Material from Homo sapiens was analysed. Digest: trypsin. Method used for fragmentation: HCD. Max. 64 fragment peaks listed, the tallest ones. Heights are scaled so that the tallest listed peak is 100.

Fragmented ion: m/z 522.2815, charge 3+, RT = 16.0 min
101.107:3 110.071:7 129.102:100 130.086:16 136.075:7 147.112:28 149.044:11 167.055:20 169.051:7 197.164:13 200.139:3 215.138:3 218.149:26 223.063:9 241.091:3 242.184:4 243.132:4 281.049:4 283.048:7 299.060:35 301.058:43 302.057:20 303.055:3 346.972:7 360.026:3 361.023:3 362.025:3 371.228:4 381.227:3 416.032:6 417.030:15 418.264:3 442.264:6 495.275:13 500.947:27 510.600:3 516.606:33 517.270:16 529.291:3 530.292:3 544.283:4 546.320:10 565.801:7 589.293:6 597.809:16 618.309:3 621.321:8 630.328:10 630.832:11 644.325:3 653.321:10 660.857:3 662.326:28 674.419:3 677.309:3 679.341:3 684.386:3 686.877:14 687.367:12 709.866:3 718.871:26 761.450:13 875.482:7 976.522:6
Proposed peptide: KLEAM[Oxidation]TNSKQSIAK
ID confidence: 0.99
Modified residues: oxidation on M5; Chemical formula: C65H117N19O23S; Calculated monoisotopic mass: 1563.8290 Da; Taxon: Homo sapiens; Neutral mass: 1563.823 Da
Matched peaks: 101.107 a(1); 129.102 y(1)-H2O; 130.086 y(1)-NH3; 147.112 y(1); 200.139 y(2)-H2O; 218.149 y(2); 242.184 b(2); 371.228 b(3); 381.227 y(7)²⁺; 418.264 y(4); 442.264 b(4); 500.947 precursor-CH4SO³⁺; 516.606 precursor-NH3³⁺; 529.291 y(5)-NH3; 546.320 y(5); 589.293 b(5); 597.809 y(11)²⁺; 630.328 y(12)-CH4SO²⁺; 630.832 y(12)-CH4SO²⁺ isotope; 653.321 y(12)-H2O²⁺; 662.326 y(12)²⁺; 674.419 y(6); 709.866 b(13)²⁺; 718.871 y(13)²⁺; 761.450 y(7); 875.482 y(8)